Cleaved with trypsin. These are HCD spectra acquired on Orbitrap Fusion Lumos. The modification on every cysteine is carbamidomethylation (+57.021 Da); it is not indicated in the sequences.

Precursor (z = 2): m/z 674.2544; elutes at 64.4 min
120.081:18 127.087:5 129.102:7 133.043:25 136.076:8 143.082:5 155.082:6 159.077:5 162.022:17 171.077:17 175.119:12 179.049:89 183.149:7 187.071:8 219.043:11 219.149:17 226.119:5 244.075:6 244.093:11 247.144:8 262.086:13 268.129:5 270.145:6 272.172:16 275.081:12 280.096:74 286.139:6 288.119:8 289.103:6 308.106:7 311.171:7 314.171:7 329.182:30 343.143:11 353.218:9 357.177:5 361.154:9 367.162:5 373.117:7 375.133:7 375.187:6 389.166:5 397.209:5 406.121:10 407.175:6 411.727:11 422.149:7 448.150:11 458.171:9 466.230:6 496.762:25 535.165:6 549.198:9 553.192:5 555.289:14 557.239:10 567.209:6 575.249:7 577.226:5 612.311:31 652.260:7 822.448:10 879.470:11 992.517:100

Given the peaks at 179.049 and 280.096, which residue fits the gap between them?
gap=101.047; residue=threonine (T); residue mass=101.048

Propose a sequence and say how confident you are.
1. VFCNMETGETC - confident, 99%

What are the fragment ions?
y1 (179.049) | y2 (280.096) | imm C(cam) (133.043) | imm F (120.081) | a2 (219.149) | y2-H2O (262.086) | y4-H2O (448.150) | CNM internal (406.121) | y5-H2O (549.198) | b2 (247.144) | ETG internal (288.119) | FCN internal (422.149) | b5 (652.260) | NME internal (375.133) | b3 (407.175) | y5 (567.209) | CNME internal (535.165) | b3-H2O (389.166) | FCNM internal (553.192)